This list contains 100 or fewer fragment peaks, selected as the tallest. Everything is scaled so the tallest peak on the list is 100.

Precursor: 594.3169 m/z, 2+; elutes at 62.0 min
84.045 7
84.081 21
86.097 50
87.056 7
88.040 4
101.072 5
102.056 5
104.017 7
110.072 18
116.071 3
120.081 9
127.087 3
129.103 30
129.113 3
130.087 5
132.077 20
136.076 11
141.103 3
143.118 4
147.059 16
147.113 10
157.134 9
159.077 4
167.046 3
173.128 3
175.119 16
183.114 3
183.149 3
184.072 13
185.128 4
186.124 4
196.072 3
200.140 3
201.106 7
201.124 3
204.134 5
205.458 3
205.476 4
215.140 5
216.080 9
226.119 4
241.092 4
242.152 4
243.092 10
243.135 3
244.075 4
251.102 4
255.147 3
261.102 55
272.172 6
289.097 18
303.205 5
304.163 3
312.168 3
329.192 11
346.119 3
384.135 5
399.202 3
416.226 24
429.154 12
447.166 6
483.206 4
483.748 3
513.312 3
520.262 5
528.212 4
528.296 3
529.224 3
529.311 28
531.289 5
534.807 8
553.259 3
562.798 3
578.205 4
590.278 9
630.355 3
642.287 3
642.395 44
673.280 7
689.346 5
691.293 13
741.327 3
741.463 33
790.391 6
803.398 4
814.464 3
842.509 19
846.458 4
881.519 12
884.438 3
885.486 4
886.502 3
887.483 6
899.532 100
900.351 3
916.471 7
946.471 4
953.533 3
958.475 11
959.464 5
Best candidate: [+57.0215]-GC[+71.0371]GTVLLSGPR 85%; something unlisted 15%
Monoisotopic mass: 1186.6128 Da
Share of listed intensity explained: 51%
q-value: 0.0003
Observed mass: 1186.619 Da
Explained peaks: 86.097 is imm(L/I), 87.056 is a1, 129.113 is imm(R), 159.077 is GT internal, 173.128 is TV-CO internal, 175.119 is y1, 183.114 is TV-H2O internal, 201.124 is TV internal, 255.147 is y2-NH3, 261.102 is a2, 272.172 is y2, 289.097 is b2, 312.168 is y3-NH3, 329.192 is y3, 346.119 is b3, 399.202 is y4-NH3, 416.226 is y4, 429.154 is b4-H2O, 447.166 is b4, 529.311 is y5, 642.395 is y6, 741.463 is y7, 842.509 is y8, 881.519 is y9-H2O, 899.532 is y9

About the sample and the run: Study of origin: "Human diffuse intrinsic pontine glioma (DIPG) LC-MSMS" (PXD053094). The sample is from Homo sapiens. Sample conditions: material: anti-Flag immunoprecipitate from whole-cell lysate; extract: Flag affinity pull-down, SDS-PAGE gel bands. Digestion protease: trypsin. The instrument was Q Exactive HF, and the fragmentation method was HCD.